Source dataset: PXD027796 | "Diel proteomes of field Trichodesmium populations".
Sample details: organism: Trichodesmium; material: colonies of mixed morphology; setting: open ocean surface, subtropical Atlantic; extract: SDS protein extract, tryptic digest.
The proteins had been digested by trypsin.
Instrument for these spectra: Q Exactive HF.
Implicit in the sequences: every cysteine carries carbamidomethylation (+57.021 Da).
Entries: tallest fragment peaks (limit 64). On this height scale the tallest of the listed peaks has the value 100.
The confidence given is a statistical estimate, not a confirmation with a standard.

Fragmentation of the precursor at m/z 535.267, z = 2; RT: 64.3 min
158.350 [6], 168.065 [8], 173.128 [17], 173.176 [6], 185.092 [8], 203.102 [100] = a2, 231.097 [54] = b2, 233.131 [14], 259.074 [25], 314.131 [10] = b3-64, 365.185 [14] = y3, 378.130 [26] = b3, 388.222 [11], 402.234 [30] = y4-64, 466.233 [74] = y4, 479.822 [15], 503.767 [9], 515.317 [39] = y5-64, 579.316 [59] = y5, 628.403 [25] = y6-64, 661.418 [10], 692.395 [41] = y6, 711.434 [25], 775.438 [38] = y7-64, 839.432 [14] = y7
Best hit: TEM[Oxidation]LLTM[Oxidation]AK
Certainty: very strong
PTMs: oxidation on M3 and oxidation on M7
Elemental formula: C44H80N10O16S2
Calculated mass: 1068.5195 Da
Matched intensity: 77%
Backbone bonds with an ion: 5 of 8
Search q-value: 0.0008
Observed mass: 1068.519 Da
Order not shown by the fragments: T1-E2, M7-K9